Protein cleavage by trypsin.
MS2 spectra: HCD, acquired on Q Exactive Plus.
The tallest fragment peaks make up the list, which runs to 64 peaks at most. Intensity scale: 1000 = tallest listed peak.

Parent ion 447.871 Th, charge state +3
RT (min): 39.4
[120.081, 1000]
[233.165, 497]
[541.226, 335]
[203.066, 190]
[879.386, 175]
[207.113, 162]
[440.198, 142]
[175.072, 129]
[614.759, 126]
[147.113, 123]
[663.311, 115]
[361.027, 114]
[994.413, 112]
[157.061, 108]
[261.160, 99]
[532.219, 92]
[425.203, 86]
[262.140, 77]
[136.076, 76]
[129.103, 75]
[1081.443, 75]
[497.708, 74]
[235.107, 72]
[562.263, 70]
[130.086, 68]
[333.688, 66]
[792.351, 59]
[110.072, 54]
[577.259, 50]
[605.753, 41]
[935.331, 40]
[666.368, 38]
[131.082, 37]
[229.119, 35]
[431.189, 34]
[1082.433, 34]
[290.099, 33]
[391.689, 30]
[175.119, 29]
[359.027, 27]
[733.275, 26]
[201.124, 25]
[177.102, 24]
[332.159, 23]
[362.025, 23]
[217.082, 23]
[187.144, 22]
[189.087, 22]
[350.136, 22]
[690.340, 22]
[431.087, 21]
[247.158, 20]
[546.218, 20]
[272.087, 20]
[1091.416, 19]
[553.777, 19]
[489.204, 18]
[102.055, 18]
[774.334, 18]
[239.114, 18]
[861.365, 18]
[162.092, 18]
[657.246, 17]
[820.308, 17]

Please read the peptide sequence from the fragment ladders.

Charge 3+ and m/z 447.871 put the neutral mass of the precursor at 1340.591 Da.

We read the y series from the C-terminus, starting from water plus a proton (19.018):
y1 147.113: +128.095 = K
y2 262.140: +115.027 = D
y3 425.203: +163.063 = Y
y4 562.263: +137.060 = H
y5 663.311: +101.048 = T
y6 792.351: +129.040 = E
y7 879.386: +87.035 = S
y8 994.413: +115.027 = D
y9 1081.443: +87.030 = S
The gap from the last y ion to the whole peptide (MH+) is 260.16, which corresponds to tentatively F + L/I, order unknown

Partial sequence: {260.16}SDSETHYDK.

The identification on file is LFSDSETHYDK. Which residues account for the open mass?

Gap 260.16 -> LF (260.152)
Whole peptide: calculated 1340.588 Da, measured 1340.591.

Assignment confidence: firm
Matched peaks: 102.06 imm(E); 110.07 imm(H); 120.08 imm(F); 129.10 y1-H2O; 130.09 y1-NH3; 136.08 imm(Y); 147.11 y1; 175.07 int(SD-CO); 189.09 int(SE-CO); 203.07 int(SD); 207.11 int(FS-CO); 217.08 int(SE); 233.17 a2; 235.11 int(FS); 239.11 int(TH); 261.16 b2; 262.14 y2; 272.09 int(SDS-H2O); 290.10 int(SDS); 332.16 y5(2+); 350.14 int(FSD); 425.20 y3; 431.19 y7-H2O(2+); 440.20 y7(2+); 497.71 y8(2+); 532.22 y9-H2O(2+); 541.23 y9(2+); 562.26 y4; 605.75 y10-H2O(2+); 614.76 y10(2+); 663.31 y5; 792.35 y6; 879.39 y7; 994.41 y8; 1081.44 y9